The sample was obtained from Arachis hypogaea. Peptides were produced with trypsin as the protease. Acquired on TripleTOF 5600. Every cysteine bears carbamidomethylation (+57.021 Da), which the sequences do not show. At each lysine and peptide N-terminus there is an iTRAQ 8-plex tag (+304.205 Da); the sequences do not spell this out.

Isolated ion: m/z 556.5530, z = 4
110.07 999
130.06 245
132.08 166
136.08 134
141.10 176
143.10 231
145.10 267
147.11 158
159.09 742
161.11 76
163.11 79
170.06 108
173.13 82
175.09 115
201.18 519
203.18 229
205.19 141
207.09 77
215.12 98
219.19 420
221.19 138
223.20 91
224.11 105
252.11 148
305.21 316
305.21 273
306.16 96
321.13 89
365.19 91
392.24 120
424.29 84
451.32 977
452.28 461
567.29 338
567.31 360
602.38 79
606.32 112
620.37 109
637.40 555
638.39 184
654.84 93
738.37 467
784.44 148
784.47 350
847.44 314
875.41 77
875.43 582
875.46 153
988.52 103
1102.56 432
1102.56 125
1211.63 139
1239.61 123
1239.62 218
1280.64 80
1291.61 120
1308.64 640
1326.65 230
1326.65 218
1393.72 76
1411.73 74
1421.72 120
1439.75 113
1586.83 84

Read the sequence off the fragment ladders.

Converting the precursor at m/z 556.5530 (4+) to neutral mass gives 2222.183 Da.

y ladder, starting at 19.018 for water plus a proton, read from the C-terminus:
y1 451.32: +432.30 = K(+304.21)
y2 637.40: +186.08 = W
y3 784.47: +147.07 = F
Last y ion to MH+: 1438.72 = residues left unassigned

With a proton (1.007) as the starting point, the b ladder from the N-terminus reads:
b1 452.28: +451.27 = F with the terminal +304.21
b2 567.31: +115.03 = tentatively D
b(n) 738.37: +171.06 = perhaps G + N (order unknown)
b(n) 875.43: +137.06 = H
b(n) 988.52: +113.09 = L/I
b(n) 1102.56: +114.04 = N
b(n) 1239.62: +137.06 = H
b(n) 1326.65: +87.03 = S

From b 1326.65, y 784.47 and the neutral mass: 113.08 = L/I

So far the sequence reads F[115.03 Da][171.06 Da]HLNHSLFWK, with masses in place of the unread parts. I and L are not distinguished.

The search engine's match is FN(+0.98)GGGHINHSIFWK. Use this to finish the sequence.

N(+0.98) weighs 115.027, for the gap of 115.03.
GGG weighs 171.064, for the gap of 171.06.
Total: 2222.185 Da calculated, 2222.183 Da from the precursor.

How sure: 0.99
Labelled peaks:
y1 451.32
y2 637.40
y3 784.47
b1 452.28
b2 567.31
b5 738.37
b6 875.43
b7 988.52
b8 1102.56
b9 1239.62
b10 1326.65
b11 1439.75
b12 1586.83
y2-NH3 620.37
b3-H2O 606.32
b10-H2O 1308.64
b11-H2O 1421.72
a1 424.29
a6 847.44
a9 1211.63
a11 1411.73
int. NH 252.11
int. HIN 365.19
imm. H 110.07
imm. W 159.09
intact tag 305.21